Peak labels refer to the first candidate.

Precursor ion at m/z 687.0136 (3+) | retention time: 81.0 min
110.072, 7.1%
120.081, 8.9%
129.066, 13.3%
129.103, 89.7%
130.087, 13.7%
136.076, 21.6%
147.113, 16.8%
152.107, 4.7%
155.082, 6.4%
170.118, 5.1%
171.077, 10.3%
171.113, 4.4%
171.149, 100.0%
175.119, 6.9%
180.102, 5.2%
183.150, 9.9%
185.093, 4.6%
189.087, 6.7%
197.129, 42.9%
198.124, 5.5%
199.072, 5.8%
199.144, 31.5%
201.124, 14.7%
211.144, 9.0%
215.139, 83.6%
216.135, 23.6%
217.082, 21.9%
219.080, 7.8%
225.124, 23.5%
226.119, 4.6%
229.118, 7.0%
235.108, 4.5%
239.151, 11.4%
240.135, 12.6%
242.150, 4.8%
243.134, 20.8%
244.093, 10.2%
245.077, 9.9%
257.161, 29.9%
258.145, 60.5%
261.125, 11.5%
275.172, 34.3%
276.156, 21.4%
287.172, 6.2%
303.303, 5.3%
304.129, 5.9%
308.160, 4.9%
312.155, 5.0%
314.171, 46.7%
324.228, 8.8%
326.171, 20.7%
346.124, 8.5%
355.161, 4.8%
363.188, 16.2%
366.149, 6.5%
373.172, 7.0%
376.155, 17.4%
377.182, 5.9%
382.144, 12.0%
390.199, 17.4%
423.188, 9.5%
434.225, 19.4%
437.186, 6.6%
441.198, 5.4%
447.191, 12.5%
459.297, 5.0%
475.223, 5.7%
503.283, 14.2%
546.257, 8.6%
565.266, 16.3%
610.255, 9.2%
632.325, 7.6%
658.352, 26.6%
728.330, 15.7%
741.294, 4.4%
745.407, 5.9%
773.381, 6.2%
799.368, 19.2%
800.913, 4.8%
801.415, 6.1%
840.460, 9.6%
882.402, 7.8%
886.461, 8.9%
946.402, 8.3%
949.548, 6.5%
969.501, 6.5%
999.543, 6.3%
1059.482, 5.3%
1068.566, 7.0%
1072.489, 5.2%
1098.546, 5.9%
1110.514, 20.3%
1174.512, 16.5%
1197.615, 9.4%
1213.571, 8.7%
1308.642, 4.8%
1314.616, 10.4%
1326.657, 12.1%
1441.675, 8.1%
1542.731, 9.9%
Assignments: {"147.11": "y1", "275.17": "y2", "390.20": "y3", "503.28": "y4", "632.33": "y5", "745.41": "y6", "800.91": "y13 2+", "243.13": "b2", "1314.62": "b11", "129.10": "y1-H2O", "130.09": "y1-NH3", "257.16": "y2-H2O", "258.15": "y2-NH3", "373.17": "y3-NH3", "225.12": "b2-H2O", "326.17": "b3-H2O", "441.20": "b4-H2O", "215.14": "a2", "346.12": "internal-TDE", "801.42": "y13 2+ iso1"}
Proposed peptide: ELTDEEAERLQLEIDQK (confident)
Modified residues: none; Formula: C86H143N23O35; Mass error: +3.5 ppm; Backbone bonds with an ion: 8 of 16; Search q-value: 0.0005; Neutral mass: 2058.019 Da
Probable second peptide in the scan: VVDLM[+15.9949]AYMASKE, charge 2, m/z 686.83; its peaks: b2 199.14, y2 276.16, b3 314.17, y3 363.19, y4 434.23, y5 565.27, y6 728.33, y7 799.37, y8 946.40, y9 1059.48, y10 1174.51

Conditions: organism=Mus musculus. The peptides result from digestion with trypsin. Instrument: Q Exactive HF; fragmentation: HCD.